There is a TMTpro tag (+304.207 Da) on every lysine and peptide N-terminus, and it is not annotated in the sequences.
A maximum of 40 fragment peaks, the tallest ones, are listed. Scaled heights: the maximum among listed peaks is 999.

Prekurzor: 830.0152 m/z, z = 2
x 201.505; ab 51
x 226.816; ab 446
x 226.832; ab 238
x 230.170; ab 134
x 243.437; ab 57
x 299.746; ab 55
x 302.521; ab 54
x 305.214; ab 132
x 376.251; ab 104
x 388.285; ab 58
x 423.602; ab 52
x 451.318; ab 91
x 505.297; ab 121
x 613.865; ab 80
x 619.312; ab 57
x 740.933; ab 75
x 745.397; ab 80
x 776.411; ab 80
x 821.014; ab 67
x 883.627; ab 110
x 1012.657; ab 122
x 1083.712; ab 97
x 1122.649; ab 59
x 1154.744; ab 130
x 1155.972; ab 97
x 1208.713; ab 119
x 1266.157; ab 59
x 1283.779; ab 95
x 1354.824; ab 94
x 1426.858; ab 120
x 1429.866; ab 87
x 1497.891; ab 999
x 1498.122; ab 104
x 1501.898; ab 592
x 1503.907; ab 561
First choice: AEAAEKK
P(correct): 99%
PTMs: only the fixed ones | Elemental formula: C55[13C]21H130N12[15N]6O21 | Calculated mass: 1658.0185 Da | Error: -1.6 ppm | Matched intensity: 23% | Protein: Acyl-coenzyme A dehydrogenase (Bd2174, Q6ML47) | Protein positions: 748-754 | Taxon: Bdellovibrio bacteriovorus
What each peak is: 305.214 is tag ion, 376.251 is b1, 451.318 is y1, 505.297 is b2, 776.411 is b5, 821.014 is prec-H2O^2+, 883.627 is y2, 1012.657 is y3, 1083.712 is y4, 1154.744 is y5, 1208.713 is b6, 1283.779 is y6

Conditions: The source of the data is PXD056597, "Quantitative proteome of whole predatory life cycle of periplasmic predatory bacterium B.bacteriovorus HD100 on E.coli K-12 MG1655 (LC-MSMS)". The sample was taken from Bdellovibrio bacteriovorus HD100. Conditions of this sample: strain: HD100 and K-12 MG1655; material: cell pellet; genotype: wild type; medium: Ca/HEPES buffer. The peptides come from proteins digested with trypsin. Instrument of acquisition: Orbitrap Fusion Lumos.